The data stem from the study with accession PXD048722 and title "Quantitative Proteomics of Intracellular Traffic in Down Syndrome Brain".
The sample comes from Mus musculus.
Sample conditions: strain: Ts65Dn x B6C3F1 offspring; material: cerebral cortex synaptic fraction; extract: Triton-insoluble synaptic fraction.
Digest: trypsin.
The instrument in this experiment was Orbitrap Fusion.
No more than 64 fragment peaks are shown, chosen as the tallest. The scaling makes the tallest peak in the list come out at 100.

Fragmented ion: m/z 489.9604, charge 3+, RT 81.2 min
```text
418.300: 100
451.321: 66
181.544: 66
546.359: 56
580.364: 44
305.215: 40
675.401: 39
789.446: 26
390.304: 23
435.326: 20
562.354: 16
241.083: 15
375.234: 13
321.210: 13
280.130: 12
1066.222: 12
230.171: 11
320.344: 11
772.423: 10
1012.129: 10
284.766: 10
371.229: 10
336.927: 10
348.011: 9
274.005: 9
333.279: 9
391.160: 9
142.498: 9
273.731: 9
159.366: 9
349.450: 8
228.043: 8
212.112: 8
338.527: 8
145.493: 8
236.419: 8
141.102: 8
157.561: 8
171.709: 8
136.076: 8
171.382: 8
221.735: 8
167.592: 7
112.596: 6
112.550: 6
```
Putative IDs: {"(+304.21)-LQENVEK(+304.21)": "95%"}
Chemical formula: C52[13C]14H112N12[15N]4O20 | Calculated mass: 1466.8590 Da | Cleavages seen: 6 of 6 | Neutral mass: 1466.859 Da | Order not shown by the fragments: none
Ions assigned:
418.300: b_1
451.321: y_1
546.359: b_2
580.364: y_2
305.215: cleaved tag
675.401: b_3
789.446: b_4
390.304: a_1
562.354: y_2-H2O
772.423: b_4-NH3